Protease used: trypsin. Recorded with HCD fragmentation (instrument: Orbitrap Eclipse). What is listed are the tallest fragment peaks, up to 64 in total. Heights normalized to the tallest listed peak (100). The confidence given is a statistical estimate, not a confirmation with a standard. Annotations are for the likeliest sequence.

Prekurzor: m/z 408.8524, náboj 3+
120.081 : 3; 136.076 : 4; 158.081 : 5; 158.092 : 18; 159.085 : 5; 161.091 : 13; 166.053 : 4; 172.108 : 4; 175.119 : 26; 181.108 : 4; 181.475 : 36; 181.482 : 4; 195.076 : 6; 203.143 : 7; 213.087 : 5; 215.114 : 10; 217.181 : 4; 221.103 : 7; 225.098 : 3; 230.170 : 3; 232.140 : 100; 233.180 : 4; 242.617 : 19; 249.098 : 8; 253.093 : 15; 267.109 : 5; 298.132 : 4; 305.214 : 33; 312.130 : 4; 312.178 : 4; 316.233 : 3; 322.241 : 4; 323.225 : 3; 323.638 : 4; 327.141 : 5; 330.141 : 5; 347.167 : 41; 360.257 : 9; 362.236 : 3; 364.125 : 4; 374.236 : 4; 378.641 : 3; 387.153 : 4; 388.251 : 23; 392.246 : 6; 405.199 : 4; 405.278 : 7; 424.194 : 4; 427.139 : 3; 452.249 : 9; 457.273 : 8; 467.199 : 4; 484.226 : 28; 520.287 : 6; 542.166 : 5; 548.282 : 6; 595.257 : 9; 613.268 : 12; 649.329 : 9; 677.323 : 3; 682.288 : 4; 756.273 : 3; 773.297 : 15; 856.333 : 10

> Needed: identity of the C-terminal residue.
Arginine (R)

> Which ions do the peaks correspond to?
  175.119 y1
  232.140 y2
  347.167 y3
  484.226 y4
  242.617 y4^2+
  613.268 y5
  773.297 y6
  387.153 y6^2+
  452.249 b1
  158.092 y1-NH3
  215.114 y2-NH3
  330.141 y3-NH3
  467.199 y4-NH3
  595.257 y5-H2O
  298.132 y5-H2O^2+
  756.273 y6-NH3
  378.641 y6-NH3^2+
  548.282 b2-CH4SO
  677.323 b3-CH4SO
  225.098 internal HD-CO
  249.098 internal EH-H2O
  253.093 internal HD
  267.109 internal EH
  427.139 internal C(cam)EH
  542.166 internal C(cam)EHD
  305.214 intact tag

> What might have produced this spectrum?
(tmtpro)-M(ox)C(cam)EHDGR
Probability: 99%

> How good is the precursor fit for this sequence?
The computed m/z is 408.8522; the error is therefore +0.5 ppm.

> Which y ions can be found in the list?
y1, y2, y3, y4, y5 and y6.

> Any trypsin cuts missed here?
There are none.